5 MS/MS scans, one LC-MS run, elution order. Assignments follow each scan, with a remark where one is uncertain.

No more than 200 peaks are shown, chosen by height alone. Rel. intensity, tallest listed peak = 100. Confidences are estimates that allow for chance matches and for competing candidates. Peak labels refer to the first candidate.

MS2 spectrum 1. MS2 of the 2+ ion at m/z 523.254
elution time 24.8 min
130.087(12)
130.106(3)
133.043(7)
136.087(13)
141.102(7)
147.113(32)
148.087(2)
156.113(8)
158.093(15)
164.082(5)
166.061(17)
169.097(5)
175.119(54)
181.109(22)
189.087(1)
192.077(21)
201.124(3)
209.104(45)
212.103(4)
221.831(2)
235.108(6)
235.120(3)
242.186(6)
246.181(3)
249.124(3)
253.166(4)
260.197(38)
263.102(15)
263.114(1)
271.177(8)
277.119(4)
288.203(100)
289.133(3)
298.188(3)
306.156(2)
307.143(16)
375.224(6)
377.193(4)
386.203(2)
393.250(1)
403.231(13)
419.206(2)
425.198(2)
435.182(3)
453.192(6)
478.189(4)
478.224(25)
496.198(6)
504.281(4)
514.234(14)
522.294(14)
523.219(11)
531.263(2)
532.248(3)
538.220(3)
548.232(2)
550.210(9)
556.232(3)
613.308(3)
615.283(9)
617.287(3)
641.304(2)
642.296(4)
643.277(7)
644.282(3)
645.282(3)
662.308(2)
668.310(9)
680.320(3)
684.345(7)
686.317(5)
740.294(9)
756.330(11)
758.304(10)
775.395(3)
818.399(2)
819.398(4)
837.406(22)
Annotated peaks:
m/z 175.119: y1 +R
m/z 288.203: y2 +L
m/z 403.231: y3 +D
m/z 556.232: y4 +E(al)
m/z 837.406: y7 +PAL
m/z 419.206: y7^2
m/z 209.104: b2 +AH
m/z 306.156: b3 +P
m/z 377.193: b4 +A
m/z 643.277: b6 +LE(al)
m/z 758.304: b7 +D
m/z 158.093: y1-NH3
m/z 271.177: y2-NH3
m/z 386.203: y3-NH3
m/z 538.220: y4-H2O
m/z 819.398: y7-H2O
m/z 740.294: b7-H2O
m/z 181.109: a2
m/z 615.283: a6
m/z 141.102: PA-CO internal
m/z 169.097: PA internal
m/z 235.120: HP internal
m/z 435.182: PALE(al) internal
m/z 550.210: PALE(al)D internal
m/z 644.282: b6 isotope
Peptide candidates: {"AHPALEDLR and an aluminium ion in place of three protons (+23.958 Da), position not fixed by the fragments": "highly likely, 90%"}
Protein match: Apolipoprotein A-I (APOA1, A0A9L0RR06) | Position in protein: 215-223

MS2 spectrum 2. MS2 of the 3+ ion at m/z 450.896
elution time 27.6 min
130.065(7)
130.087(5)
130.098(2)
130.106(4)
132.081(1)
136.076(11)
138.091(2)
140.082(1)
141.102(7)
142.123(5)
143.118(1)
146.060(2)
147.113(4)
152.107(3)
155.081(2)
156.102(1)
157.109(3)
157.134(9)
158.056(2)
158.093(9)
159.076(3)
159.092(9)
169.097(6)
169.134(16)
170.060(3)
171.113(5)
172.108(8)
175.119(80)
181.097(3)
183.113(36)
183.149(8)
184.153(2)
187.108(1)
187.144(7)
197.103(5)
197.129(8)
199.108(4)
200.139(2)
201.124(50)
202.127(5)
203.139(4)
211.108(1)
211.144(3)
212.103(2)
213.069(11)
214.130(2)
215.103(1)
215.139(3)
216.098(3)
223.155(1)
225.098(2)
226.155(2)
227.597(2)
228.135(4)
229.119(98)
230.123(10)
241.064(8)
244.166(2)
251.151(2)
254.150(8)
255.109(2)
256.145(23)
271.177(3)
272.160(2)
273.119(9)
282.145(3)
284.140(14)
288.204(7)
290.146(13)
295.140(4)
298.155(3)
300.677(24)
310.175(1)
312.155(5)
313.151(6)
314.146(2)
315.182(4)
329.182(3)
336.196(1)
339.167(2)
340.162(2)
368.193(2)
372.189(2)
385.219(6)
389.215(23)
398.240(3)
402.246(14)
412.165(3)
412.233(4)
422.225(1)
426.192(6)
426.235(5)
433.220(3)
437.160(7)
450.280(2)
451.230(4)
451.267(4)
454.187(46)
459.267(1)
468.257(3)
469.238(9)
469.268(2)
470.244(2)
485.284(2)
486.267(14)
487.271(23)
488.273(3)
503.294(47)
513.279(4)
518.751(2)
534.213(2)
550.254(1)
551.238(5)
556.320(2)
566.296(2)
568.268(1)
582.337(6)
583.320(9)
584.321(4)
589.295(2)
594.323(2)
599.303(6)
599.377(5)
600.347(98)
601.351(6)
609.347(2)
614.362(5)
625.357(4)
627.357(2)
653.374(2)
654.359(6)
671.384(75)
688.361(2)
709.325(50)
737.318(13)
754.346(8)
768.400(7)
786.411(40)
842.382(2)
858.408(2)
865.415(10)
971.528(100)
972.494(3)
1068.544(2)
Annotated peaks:
m/z 175.119: y1 +R
m/z 290.146: y2 +D
m/z 389.215: y3 +V
m/z 486.267: y4 +P
m/z 614.362: y5 +K
m/z 241.064: b2 +C(pyrocam)P
m/z 454.187: b4 +GR
m/z 227.597: b4^2
m/z 551.238: b5 +P
m/z 737.318: b6 +W
m/z 865.415: b7 +K
m/z 157.109: y1-H2O
m/z 158.093: y1-NH3
m/z 273.119: y2-NH3
m/z 372.189: y3-NH3
m/z 468.257: y4-H2O
m/z 469.238: y4-NH3
m/z 437.160: b4-NH3
m/z 534.213: b5-NH3
m/z 213.069: a2
m/z 426.192: a4
m/z 709.325: a6
m/z 312.155: PVD internal
m/z 412.233: PWK internal
m/z 159.092: imm. W
m/z 470.244: y4-NH3 isotope
Peptide candidates: {"C(pyrocam)PGRPWKPVDR": "more likely than not, 75%"}

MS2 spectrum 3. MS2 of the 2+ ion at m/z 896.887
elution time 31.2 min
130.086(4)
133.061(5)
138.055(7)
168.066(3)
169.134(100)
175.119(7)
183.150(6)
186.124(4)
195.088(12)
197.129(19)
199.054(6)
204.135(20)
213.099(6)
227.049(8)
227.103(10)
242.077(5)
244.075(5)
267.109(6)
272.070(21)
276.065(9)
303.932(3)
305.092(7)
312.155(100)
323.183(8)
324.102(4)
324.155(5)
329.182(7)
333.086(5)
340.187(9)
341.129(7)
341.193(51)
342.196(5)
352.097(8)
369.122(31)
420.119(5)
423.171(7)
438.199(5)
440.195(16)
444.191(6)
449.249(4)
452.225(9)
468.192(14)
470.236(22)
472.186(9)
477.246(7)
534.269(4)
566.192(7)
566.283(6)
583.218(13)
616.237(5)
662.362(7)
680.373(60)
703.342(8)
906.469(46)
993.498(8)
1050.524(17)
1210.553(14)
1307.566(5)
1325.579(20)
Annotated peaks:
m/z 204.135: y2 +GK
m/z 341.193: y3 +H
m/z 470.236: y4 +E
m/z 680.373: y6 +PI
m/z 906.469: y8 +PE
m/z 993.498: y9 +S
m/z 1050.524: y10 +G
m/z 1210.553: y11 +C(cam)
m/z 1325.579: y12 +D
m/z 272.070: b2 +C(cam)Q(-nh3)
m/z 369.122: b3 +P
m/z 468.192: b4 +V
m/z 583.218: b5 +D
m/z 130.086: y1-NH3
m/z 186.124: y2-H2O
m/z 323.183: y3-H2O
m/z 452.225: y4-H2O
m/z 662.362: y6-H2O
m/z 1307.566: y12-H2O
m/z 352.097: b3-NH3
m/z 566.192: b5-NH3
m/z 244.075: a2
m/z 341.129: a3
m/z 440.195: a4
m/z 169.134: PV-CO internal
m/z 195.088: HG internal
m/z 197.129: PV internal
m/z 227.103: PE internal
m/z 267.109: EH internal
m/z 276.065: DC(cam) internal
m/z 305.092: C(cam)GS internal
m/z 312.155: PVD internal
m/z 324.155: PEP internal
m/z 333.086: DC(cam)G internal
m/z 340.187: EPI internal
m/z 420.119: DC(cam)GS internal
m/z 472.186: PVDC(cam) internal
m/z 477.246: PIEH internal
m/z 534.269: PIEHG internal
m/z 566.283: PEPIE internal
m/z 616.237: PVDC(cam)GS internal
m/z 703.342: PEPIEH internal
m/z 342.196: y3 isotope
Peptide candidates: {"C(cam)Q(-nh3)PVDC(cam)GSPEPIEHGK": "more likely than not, 75%"}

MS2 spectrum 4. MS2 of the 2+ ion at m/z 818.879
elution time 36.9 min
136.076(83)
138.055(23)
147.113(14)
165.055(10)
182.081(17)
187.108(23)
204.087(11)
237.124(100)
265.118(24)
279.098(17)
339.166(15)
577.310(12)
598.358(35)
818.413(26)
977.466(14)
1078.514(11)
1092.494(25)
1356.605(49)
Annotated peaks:
m/z 182.081: y1 +Y
m/z 265.118: b2 +TY
m/z 577.310: b5 +GVR
m/z 977.466: b9
m/z 1078.514: b10 +T
m/z 1356.605: b12 +YD
m/z 237.124: a2
m/z 279.098: YD internal
m/z 136.076: imm. Y
Peptide candidates: {"TYGVRPSSETYDVY": "highly likely, 90%"}
Modified residues: none | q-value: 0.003 | Protein match: Aggrecan core protein (ACAN, F7C3C6) | Position in protein: 563-576 | Termini: one end was not made by the enzyme

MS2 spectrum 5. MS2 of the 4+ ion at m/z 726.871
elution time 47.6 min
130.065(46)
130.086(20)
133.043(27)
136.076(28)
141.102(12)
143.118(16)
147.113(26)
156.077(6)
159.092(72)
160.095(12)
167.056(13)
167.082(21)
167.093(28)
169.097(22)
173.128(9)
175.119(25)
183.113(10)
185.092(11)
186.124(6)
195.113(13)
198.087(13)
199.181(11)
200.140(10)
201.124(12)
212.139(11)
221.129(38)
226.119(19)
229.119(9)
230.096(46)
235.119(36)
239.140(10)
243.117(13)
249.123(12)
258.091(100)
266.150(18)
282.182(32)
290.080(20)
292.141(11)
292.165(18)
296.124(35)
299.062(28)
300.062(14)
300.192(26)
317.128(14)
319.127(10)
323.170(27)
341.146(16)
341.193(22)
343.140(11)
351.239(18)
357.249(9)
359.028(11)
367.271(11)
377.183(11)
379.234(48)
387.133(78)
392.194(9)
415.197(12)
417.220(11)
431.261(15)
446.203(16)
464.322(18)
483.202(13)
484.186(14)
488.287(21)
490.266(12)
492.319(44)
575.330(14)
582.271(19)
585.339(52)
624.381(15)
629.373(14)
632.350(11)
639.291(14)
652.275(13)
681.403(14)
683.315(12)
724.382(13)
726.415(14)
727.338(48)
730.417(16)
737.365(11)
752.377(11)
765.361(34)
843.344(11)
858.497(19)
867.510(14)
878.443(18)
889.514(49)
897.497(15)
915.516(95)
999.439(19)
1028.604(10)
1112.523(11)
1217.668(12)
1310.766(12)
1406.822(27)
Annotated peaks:
m/z 147.113: y1 +K
m/z 341.193: y2 +H(cam)
m/z 624.381: y5 +VLA
m/z 681.403: y6 +G
m/z 915.516: y8 +PH
m/z 1028.604: y9 +I
m/z 1406.822: y13
m/z 683.315: b6
m/z 843.344: b7 +C(cam)
m/z 999.439: b9 +VG
m/z 1112.523: b10 +I
m/z 130.086: y1-NH3
m/z 343.140: b3-H2O
m/z 133.043: imm. C(cam)
m/z 159.092: imm. W
m/z 160.095: imm. W isotope
Peptide candidates: {"WSSPPQC(cam)VGIPC(cam)EPPALIPHGVLAH(cam)K": "about even, 40%"}

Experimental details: The origin of the sample is Equus caballus. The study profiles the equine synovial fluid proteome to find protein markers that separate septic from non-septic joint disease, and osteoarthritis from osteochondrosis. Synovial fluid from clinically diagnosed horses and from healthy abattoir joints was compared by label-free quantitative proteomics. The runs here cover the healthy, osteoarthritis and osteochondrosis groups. The sample: material: synovial fluid; health: healthy; collection: post mortem, abattoir; extract: ProteoMiner low-abundance protein enrichment, on-bead tryptic digest. The digesting enzyme was trypsin. MS instrument: Q Exactive.